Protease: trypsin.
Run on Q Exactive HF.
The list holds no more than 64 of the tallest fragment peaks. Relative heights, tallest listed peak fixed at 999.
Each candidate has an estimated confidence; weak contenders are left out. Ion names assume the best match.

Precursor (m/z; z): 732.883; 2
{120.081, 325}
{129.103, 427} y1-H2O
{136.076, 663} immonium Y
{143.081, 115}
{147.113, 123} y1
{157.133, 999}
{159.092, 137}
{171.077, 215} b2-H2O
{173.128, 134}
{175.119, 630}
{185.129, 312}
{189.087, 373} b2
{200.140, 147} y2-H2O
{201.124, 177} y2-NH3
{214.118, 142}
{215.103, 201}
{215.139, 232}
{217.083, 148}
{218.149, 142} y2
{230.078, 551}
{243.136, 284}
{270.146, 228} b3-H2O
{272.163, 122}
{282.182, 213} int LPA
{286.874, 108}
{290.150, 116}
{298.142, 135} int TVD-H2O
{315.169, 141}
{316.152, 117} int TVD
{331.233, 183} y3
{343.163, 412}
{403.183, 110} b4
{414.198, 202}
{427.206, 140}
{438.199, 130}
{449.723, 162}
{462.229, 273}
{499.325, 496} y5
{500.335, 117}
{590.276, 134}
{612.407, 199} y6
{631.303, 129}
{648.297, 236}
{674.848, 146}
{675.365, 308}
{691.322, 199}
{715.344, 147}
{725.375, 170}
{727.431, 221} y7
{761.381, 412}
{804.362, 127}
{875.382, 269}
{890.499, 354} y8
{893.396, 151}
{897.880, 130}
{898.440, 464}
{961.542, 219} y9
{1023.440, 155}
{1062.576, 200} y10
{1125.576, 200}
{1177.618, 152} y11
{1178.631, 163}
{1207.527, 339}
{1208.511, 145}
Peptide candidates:
#1 STVDTAYDLPALAK 0.99
PTMs: none
Formula: C65H105N15O23
Share of listed intensity explained: 33%
Cleavages seen: 11 of 13
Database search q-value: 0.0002
Observed mass: 1463.751 Da
Residues the ladder does not order: S1-T2, P10-A11